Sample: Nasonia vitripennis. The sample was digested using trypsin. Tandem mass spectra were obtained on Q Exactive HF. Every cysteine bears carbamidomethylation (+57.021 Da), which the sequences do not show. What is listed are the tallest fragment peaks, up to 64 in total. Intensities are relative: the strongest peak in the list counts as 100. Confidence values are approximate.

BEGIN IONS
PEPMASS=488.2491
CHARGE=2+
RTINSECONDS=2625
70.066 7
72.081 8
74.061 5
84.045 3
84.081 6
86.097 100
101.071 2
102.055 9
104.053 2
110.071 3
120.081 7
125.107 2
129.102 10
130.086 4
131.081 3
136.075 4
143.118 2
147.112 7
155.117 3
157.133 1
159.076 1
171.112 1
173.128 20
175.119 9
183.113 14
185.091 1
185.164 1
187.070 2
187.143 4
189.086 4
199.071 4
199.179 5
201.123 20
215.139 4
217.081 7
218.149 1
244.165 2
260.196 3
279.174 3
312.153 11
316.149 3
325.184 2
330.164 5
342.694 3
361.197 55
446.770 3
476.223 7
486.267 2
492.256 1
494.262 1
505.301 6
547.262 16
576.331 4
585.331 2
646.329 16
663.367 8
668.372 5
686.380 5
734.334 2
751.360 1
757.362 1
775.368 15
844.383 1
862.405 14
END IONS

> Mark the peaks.
y1: 175.119
y2: 361.197
y3: 476.223
y4: 547.262
y5: 646.329
y6: 775.368
y7: 862.405
b2: 201.123
b3: 330.164
y6-H2O: 757.362
b2-H2O: 183.113
b3-H2O: 312.153
a2: 173.128
int VA-CO: 143.118
int AD-CO: 159.076
int VA: 171.112
int AD: 187.070
int SE-CO: 189.086
int SE-H2O: 199.071
int SE: 217.081
int SEV: 316.149
V immonium: 72.081
E-H2O immonium: 84.045
L/I immonium: 86.097
E immonium: 102.055

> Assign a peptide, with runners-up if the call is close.
LSEVADWR 99%
Likely co-fragmented peptide: TLRDVTLSAGSTLK, charge 3, m/z 487.95; its peaks: y1 147.112, b2 215.139, y2 260.196, b4 486.267, y6 576.331, b5 585.331, y7 663.367, b6 686.380